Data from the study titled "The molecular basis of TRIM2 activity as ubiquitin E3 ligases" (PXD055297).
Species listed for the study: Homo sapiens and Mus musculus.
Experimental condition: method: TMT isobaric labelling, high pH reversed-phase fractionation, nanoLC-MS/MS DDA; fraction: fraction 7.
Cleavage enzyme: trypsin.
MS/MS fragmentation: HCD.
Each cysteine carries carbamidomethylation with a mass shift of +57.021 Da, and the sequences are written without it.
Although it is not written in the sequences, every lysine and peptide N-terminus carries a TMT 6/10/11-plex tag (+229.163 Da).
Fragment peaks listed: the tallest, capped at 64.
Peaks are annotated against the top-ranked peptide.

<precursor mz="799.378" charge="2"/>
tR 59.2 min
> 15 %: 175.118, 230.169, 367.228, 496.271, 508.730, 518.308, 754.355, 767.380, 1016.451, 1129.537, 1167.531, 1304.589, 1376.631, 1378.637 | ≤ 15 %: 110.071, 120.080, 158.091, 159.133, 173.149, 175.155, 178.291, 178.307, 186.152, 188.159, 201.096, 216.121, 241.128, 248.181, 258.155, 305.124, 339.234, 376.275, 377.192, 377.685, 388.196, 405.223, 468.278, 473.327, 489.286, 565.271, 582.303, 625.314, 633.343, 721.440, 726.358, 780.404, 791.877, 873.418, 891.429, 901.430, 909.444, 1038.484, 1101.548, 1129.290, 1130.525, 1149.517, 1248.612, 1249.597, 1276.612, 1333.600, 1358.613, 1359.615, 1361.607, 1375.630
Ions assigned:
| m/z | ion |
|---|---|
| 175.118 | y1 +R |
| 582.303 | y4 +LFM[Oxidation] |
| 367.228 | b1 +H |
| 496.271 | b2 +E |
| 625.314 | b3 +E |
| 754.355 | b4 +E |
| 901.430 | b5 +F |
| 1016.451 | b6 +D |
| 508.730 | b6²⁺ |
| 1129.537 | b7 +L |
| 565.271 | b7²⁺ |
| 1276.612 | b8 +F |
| 158.091 | y1-NH3 |
| 258.155 | y2-CH4SO |
| 305.124 | y2-NH3 |
| 405.223 | y3-CH4SO |
| 518.308 | y4-CH4SO |
| 780.404 | y6-CH4SO |
| 909.444 | y7-CH4SO |
| 1038.484 | y8-CH4SO |
| 1167.531 | y9-CH4SO |
| 339.234 | a1 |
| 468.278 | a2 |
| 726.358 | a4 |
| 1248.612 | a8 |
| 767.380 | prec-CH4SO²⁺ |
| 110.071 | immonium H |
| 120.080 | immonium F |
| 230.169 | intact tag |
Putative IDs:
1. HEEEFDLFM[Oxidation]R (confidence 99%)
Molecular formula: C68[13C]4H105N16[15N]O22S; Explained intensity: 70%; Bonds covered: 9 of 9; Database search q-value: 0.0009; Stretches of unproven order: none